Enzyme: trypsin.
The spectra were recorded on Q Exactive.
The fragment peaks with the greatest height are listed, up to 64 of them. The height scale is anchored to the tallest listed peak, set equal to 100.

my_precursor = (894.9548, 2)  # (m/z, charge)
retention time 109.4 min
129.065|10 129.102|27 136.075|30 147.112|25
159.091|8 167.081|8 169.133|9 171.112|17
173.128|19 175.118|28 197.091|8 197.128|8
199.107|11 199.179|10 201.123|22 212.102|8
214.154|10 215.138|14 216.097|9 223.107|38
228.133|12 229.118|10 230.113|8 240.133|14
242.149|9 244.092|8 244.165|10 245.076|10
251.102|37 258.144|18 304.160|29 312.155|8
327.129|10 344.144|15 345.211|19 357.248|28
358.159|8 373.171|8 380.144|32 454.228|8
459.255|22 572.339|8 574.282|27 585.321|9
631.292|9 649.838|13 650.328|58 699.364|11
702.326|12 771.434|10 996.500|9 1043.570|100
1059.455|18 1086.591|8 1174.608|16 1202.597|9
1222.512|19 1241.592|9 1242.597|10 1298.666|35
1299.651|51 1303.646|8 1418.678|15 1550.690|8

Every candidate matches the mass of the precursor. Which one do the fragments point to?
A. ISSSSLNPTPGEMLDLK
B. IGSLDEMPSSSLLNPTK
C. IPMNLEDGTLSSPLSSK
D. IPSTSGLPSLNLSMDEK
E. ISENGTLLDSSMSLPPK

Result: B, IGSLDEMPSSSLLNPTK. Number of matched b and y ions: 2 for A, 10 for B, 1 for C, 2 for D and 3 for E.

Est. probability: 99%
Peak assignments: 1043.570 [y10], 129.102 [y1-H2O], 147.112 [y1], 459.255 [y4], 345.211 [y3], 258.144 [b3], 171.112 [b2], 1174.608 [y11], 1418.678 [y13], 240.133 [b3-H2O], 585.321 [int. PSSSLL], 1303.646 [y12], 373.171 [int. GSLD], 572.339 [y5], 358.159 [int. LDE]